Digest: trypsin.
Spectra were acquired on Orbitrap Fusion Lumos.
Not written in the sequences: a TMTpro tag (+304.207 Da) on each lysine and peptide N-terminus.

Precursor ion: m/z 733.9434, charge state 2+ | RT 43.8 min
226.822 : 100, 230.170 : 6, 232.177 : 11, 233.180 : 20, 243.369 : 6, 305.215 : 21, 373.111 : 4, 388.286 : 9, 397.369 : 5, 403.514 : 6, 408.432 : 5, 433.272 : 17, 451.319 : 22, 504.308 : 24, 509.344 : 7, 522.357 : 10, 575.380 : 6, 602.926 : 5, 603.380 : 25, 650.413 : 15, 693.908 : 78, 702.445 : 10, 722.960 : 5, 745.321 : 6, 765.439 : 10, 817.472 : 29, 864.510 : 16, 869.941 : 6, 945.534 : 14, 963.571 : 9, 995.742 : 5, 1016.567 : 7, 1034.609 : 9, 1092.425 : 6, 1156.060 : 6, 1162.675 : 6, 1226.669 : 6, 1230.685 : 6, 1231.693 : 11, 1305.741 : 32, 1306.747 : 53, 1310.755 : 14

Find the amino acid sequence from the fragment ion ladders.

For precursor m/z 733.9434 and charge 2+: neutral mass 1465.872 Da.

Here is the y series, read from the C-terminus and starting from water plus a proton (19.018):
y1 451.319: +432.301 = K(+304.21)
y2 522.357: +71.038 = A
y3 650.413: +128.056 = Q
y4 765.439: +115.026 = D
y5 864.510: +99.071 = V
y6 963.571: +99.061 = V
y7 1034.609: +71.038 = A
Step from the final y ion to the whole peptide (MH+): 432.27 = Q with the terminal +304.21

b series read N-terminus first; origin at a proton (1.007):
b1 433.272: +432.265 = Q with the terminal +304.21
b2 504.308: +71.036 = A
b3 603.380: +99.072 = V
b4 702.445: +99.065 = V
b5 817.472: +115.027 = D
b6 945.534: +128.062 = Q
b7 1016.567: +71.033 = A
Mass difference, last b ion to MH+ minus H2O: 432.30 = K(+304.21)

The spectrum is assigned to QAVVDQAK, calculated mass 1465.875 Da.

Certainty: almost certain, 99%
Peak annotations: cleaved tag (305.215); b1 (433.272); y1 (451.319); b2 (504.308); y2 (522.357); a3 (575.380); b3 (603.380); y3 (650.413); b4 (702.445); y4 (765.439); b5 (817.472); y5 (864.510); b6 (945.534); y6 (963.571); b7 (1016.567); y7 (1034.609)